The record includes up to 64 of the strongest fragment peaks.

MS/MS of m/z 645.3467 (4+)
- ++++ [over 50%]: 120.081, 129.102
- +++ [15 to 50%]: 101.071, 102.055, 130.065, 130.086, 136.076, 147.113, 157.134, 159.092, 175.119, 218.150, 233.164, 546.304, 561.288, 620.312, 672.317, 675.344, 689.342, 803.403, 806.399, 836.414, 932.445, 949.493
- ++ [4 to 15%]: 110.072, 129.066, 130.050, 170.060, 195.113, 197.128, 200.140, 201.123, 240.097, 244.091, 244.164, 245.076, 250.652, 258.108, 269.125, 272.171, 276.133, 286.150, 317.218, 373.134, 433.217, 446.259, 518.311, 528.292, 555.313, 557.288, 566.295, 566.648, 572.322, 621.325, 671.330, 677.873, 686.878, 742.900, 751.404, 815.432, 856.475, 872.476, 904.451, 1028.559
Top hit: ERFIEQEKAKLEQLFQDEVAK, 0.99
PTMs: none | Molecular formula: C115H184N30O37 | Mass error: +5.4 ppm | Intensity explained: 68% | Bonds covered: 17 of 20 | Organism: Homo sapiens | Order not fixed by the main ion series: E1-R2, K8-A9, K10-L11
Peak assignments: 101.07 is imm(Q) | 102.06 is a1 | 120.08 is imm(F) | 129.10 is y1-H2O | 130.09 is y1-NH3 | 147.11 is y1 | 200.14 is y2-H2O | 201.12 is y2-NH3 | 218.15 is y2 | 240.10 is int. EQ-H2O | 244.09 is int. QD | 245.08 is int. DE | 258.11 is int. EQ | 269.13 is b2-NH3 | 276.13 is int. FQ | 286.15 is b2 | 317.22 is y3 | 373.13 is int. QDE | 433.22 is b3 | 446.26 is y4 | 518.31 is a4 | 528.29 is b4-H2O | 546.30 is b4 | 557.29 is b9-H2O 2+ | 561.29 is y5 | 566.30 is b9 2+ | 671.33 is y6-H2O | 672.32 is y6-NH3 | 675.34 is b5 | 677.87 is b11-H2O 2+ | 686.88 is b11 2+ | 689.34 is y6 | 751.40 is b12 2+ | 803.40 is b6 | 815.43 is b13 2+ | 836.41 is y7 | 904.45 is a7 | 932.45 is b7 | 949.49 is y8

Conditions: The sample derives from Homo sapiens. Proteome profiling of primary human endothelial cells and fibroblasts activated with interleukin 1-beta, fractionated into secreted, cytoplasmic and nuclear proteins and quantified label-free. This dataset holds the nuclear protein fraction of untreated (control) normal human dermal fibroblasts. Experimental condition: material: primary fibroblasts; treatment: untreated control; extract: nuclear protein fraction; method: LC-MS/MS Q Exactive, data-dependent, label-free. enzyme=trypsin. Fragmented using HCD.